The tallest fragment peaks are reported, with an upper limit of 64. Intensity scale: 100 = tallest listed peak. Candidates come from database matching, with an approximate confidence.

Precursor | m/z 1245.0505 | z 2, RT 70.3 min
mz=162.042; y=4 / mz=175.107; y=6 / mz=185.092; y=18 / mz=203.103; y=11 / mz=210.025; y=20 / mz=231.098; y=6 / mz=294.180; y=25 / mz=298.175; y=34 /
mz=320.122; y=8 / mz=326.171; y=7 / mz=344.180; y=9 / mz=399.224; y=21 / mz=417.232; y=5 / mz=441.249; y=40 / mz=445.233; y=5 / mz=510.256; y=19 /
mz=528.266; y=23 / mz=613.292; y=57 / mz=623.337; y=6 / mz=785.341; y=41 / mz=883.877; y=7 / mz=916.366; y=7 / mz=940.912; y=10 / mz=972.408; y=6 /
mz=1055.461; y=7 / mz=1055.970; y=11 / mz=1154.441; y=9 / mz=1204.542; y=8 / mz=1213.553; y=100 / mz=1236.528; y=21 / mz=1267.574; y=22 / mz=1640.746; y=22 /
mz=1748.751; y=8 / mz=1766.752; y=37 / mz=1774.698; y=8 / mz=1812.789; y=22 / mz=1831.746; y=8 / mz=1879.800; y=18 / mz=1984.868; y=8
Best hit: TTITELGGGGGGGGGGM(ox)RGDGDGDFFK
Certainty: 90%
Formula: C102H157N31O40S; Theoretical neutral mass: 2488.0925 Da; Precursor error: -2.4 ppm; Cleavages seen: 7 of 26; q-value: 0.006; Source protein: Fibrinogen alpha chain (LOC106578169, A0A1S3N9Y0); Position in protein: 310-336; Measured neutral mass: 2488.086 Da
Annotated peaks:
175.11 → a(2)+
185.09 → b(2)-H2O+
203.10 → b(2)+
231.10 → int(TE)
294.18 → y(2)+
298.18 → b(3)-H2O+
320.12 → int(GDF)
326.17 → int(ITE-H2O)
344.18 → int(ITE)
399.22 → b(4)-H2O+
417.23 → b(4)+
441.25 → y(3)+
528.27 → b(5)-H2O+
613.29 → y(5)+
785.34 → y(7)+
972.41 → y(22)++
1236.53 → parent-NH3++
1640.75 → b(20)-CH4SO+
1812.79 → b(22)-CH4SO+

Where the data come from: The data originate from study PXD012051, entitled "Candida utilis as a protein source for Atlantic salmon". Source organism: Salmo salar. Atlantic salmon were fed a fishmeal control diet or diets with soybean meal and/or Candida utilis yeast to study distal intestine responses and plasma proteome changes. Plasma from four fish per diet (fishmeal, soybean meal, soybean meal plus 200 g/kg C. utilis, fishmeal plus 200 g/kg C. utilis) was sampled after 30 days of feeding and analysed by label-free proteomics. Conditions of this sample: material: blood plasma. Proteins were cut into peptides with trypsin. The experiment used Q Exactive as its mass spectrometer.